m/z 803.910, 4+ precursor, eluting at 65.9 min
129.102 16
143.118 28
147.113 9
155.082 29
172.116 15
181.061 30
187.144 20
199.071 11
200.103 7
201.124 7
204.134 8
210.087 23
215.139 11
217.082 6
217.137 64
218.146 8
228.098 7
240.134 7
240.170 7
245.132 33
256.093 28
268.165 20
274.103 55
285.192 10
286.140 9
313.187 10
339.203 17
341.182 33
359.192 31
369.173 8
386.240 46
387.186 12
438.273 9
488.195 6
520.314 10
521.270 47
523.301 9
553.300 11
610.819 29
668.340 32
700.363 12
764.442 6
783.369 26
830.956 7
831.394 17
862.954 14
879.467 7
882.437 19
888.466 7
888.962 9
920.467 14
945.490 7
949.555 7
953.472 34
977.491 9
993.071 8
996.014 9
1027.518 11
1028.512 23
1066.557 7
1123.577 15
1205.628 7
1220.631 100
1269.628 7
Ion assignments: 147.113 -> y1 +K, 386.240 -> y4 +PAA, 523.301 -> y5 +H, 764.442 -> y7 +LQ, 879.467 -> y8 +D, 1269.628 -> y11 +DKM[Oxidation], 862.954 -> y16^2+, 920.467 -> y17^2+ +D, 977.491 -> y18^2+ +N, 245.132 -> b2 +ML, 831.394 -> b8, 129.102 -> y1-H2O, 201.124 -> y2-NH3, 1205.628 -> y11-CH4SO, 830.956 -> y16-CH4SO^2+, 888.466 -> y17-CH4SO^2+, 945.490 -> y18-CH4SO^2+, 1027.518 -> b10-H2O, 217.137 -> a2, 240.134 -> int. PAA, 286.140 -> int. LGD, 387.186 -> int. GDIT, 888.962 -> y17-CH4SO^2+ iso1
ID: MLVDSLGDITITNDGATLLDKM[Oxidation]DLQHPAAK 0.90
Molecular formula: C137H230N36O48S2
Calculated monoisotopic mass: 3211.6105 Da
Intensity explained: 29%
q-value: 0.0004
Stretches of unproven order: M1-L2, V3-D8, I9-T12, G15-L19, D20-M22, L24-Q25, P27-A29

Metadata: The sample: organism: Metallosphaera javensis; material: whole cells; treatment: none (host monoculture). Proteolytic enzyme: trypsin. Data were collected with HCD fragmentation on Orbitrap Exploris 480.